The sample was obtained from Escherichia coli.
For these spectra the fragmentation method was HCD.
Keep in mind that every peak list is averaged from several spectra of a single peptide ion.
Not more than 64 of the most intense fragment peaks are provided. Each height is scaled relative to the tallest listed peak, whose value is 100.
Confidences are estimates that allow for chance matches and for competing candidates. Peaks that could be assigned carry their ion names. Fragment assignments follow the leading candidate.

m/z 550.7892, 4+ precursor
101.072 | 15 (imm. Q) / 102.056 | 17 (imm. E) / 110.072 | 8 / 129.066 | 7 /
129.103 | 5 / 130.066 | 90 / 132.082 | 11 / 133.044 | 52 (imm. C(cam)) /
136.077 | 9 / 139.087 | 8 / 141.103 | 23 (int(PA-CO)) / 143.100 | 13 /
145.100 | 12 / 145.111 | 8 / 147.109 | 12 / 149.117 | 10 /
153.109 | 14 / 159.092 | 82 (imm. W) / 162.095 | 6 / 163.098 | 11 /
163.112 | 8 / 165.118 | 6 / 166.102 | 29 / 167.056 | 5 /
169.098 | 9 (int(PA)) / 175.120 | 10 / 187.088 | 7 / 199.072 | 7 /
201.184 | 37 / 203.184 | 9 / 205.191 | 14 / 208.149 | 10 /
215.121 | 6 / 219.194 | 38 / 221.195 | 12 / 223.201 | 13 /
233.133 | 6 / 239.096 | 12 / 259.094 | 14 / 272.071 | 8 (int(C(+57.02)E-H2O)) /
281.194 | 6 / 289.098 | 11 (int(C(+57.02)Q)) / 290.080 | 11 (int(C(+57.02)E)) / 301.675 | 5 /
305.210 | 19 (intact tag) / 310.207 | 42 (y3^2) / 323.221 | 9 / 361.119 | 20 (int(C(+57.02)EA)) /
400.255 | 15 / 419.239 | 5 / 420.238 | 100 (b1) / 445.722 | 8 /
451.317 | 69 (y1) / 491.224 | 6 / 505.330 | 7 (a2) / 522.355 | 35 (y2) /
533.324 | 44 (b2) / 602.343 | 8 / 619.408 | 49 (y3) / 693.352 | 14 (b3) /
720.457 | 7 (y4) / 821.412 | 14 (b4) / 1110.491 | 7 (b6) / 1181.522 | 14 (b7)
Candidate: (+304.21)-DIC(+57.02)QC(+57.02)EALWTPAK(+304.21), 99%
Formula: C82[13C]14H154N24[15N]2O28S2; Monoisotopic mass: 2199.1278 Da; Bonds covered: 10 of 12; From protein: GMP synthase [glutamine-hydrolyzing] (guaA, P04079); Position in protein: 200-212; Stretches of unproven order: C5-E6, L8-W9